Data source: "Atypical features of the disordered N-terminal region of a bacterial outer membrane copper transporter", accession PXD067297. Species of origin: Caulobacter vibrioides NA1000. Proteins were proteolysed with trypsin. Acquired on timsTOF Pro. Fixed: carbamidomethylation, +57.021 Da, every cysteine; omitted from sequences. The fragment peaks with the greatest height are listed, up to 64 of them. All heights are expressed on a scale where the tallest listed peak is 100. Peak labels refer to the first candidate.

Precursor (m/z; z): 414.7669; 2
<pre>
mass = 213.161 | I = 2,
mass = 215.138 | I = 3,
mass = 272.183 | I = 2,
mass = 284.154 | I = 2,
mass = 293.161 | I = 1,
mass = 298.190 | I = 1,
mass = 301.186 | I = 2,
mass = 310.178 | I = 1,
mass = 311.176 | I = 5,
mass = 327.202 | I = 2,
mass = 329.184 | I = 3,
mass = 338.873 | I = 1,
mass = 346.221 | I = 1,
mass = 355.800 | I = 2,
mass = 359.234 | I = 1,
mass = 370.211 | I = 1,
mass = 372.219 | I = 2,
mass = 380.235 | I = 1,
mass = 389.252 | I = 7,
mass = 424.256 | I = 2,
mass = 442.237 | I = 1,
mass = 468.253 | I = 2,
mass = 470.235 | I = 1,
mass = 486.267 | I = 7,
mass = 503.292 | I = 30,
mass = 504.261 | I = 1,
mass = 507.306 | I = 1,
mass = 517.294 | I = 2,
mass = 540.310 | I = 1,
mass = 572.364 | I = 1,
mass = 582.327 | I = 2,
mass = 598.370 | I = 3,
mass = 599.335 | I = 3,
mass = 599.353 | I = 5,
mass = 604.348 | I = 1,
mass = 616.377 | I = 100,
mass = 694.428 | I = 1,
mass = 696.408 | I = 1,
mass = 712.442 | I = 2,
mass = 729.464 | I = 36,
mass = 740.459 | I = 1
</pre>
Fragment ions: 616.38 -> y(5), 729.46 -> y(6), 503.29 -> y(4), 389.25 -> y(3), 486.27 -> y(4)-NH3, 599.35 -> y(5)-NH3, 598.37 -> y(5)-H2O, 329.18 -> int(LNT), 215.14 -> int(TL), 213.16 -> b(2), 712.44 -> y(6)-NH3, 372.22 -> y(3)-NH3
Call: VLLNTLR, probability 98%
Modifications: none
Formula: C37H69N11O10
Monoisotopic mass: 827.5229 Da
Cleavages seen: 4 of 6
From protein: Methyltransferase (CCNA_01978, A0A0H3C980)
Measured neutral mass: 827.519 Da
Stretches of unproven order: T5-R7